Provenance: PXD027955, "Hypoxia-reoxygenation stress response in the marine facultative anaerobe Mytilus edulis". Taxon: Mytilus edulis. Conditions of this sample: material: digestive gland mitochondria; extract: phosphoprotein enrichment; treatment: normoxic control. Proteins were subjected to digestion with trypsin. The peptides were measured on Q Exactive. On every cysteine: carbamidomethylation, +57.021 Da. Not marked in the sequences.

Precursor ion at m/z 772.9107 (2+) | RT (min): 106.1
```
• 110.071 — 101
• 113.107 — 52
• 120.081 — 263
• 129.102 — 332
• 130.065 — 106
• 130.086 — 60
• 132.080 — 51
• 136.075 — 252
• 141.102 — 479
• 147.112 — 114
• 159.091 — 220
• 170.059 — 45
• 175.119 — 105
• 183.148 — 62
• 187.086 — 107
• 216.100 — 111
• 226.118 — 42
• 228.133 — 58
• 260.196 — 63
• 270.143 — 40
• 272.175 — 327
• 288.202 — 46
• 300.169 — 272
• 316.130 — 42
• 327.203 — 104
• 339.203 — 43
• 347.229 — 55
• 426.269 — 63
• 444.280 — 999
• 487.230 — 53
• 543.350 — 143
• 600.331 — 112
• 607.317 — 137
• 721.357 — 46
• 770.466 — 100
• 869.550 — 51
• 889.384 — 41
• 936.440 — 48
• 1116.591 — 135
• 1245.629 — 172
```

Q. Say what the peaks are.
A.
| m/z | ion |
|---|---|
| 129.102 | y1-H2O |
| 130.086 | y1-NH3 |
| 147.112 | y1 |
| 159.091 | W immonium |
| 228.133 | internal-NL |
| 260.196 | y2 |
| 272.175 | a2 |
| 300.169 | b2 |
| 316.130 | internal-WE |
| 327.203 | internal-VNL |
| 347.229 | y3 |
| 426.269 | y4-H2O |
| 444.280 | y4 |
| 487.230 | internal-CVNL |
| 543.350 | y5 |
| 770.466 | y7 |
| 869.550 | y8 |
| 889.384 | b7 |
| 1116.591 | y10 |
| 1245.629 | y11 |

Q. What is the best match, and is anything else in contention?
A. {"IWESCVNLVPSLK": 0.99}

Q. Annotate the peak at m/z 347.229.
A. The peak at m/z 347.229 is assigned to y3, which represents the last 3 residues (SLK), charge 1+.

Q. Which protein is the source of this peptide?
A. DAO (MEDL_40358, A0A8S3T6B5), residues 257 to 269.

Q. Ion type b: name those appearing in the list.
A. b2 and b7.